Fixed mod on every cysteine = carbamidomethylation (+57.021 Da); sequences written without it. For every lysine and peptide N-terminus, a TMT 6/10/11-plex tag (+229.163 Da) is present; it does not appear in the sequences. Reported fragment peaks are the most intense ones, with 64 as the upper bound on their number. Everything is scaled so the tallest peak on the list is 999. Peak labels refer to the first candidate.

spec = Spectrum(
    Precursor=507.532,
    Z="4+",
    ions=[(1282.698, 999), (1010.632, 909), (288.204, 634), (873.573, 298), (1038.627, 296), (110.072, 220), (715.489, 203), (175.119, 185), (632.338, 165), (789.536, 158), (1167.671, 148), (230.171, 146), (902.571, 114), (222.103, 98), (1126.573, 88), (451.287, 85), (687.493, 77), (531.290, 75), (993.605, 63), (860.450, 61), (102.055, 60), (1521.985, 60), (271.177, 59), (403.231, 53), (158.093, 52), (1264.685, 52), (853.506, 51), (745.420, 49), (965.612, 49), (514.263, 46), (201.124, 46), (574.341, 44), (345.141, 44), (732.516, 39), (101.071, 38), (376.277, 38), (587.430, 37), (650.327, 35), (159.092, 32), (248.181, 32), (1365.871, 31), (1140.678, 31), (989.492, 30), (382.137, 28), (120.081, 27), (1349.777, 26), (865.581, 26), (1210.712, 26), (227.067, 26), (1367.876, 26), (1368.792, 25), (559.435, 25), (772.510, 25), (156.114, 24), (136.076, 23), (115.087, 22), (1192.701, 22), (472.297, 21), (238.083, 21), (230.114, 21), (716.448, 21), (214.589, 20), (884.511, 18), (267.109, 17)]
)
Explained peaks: 101.071 immonium Q, 102.055 immonium E, 110.072 immonium H, 158.093 y1-NH3, 159.092 immonium W, 175.119 y1, 230.114 int(TQ), 230.171 whole tag, 267.109 int(HE), 271.177 y2-NH3, 288.204 y2, 345.141 int(TQD), 382.137 int(HED), 403.231 y3, 451.287 b3++, 514.263 y4-NH3, 531.290 y4, 559.435 a1, 587.430 b1, 632.338 y5, 687.493 a2, 715.489 b2, 745.420 y6, 860.450 y7, 873.573 a3, 989.492 y8, 1010.632 a4, 1038.627 b4, 1167.671 b5, 1264.685 b6-H2O, 1282.698 b6
Match: KQWHEDITQDLR - 0.99
Molecular formula: C84[13C]8H145N23[15N]2O26 | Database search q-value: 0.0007 | From protein: Histone acetyltransferase p300 (EP300, Q09472) | Order not shown by the fragments: none

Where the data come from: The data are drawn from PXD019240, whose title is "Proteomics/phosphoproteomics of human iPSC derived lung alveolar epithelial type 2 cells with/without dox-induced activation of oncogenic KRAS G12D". Source species: Homo sapiens. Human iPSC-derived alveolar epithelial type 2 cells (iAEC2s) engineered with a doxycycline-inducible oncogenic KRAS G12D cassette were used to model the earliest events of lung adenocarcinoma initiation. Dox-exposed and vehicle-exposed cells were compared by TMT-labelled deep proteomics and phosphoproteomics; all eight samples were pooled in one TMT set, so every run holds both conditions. Recorded for this sample: strain: iPSC line with NKX2-1 GFP and SFTPC tdTomato reporters; material: iPSC-derived alveolar epithelial type 2 cells; genotype: doxycycline-inducible KRAS G12D in AAVS1; extract: whole proteome; tmt mix: doxycycline vs vehicle. The protease used was trypsin. Measurements were performed with Q Exactive HF-X as the instrument. Processing: isotope clusters collapsed and converted to charge 1; other peaks left as measured.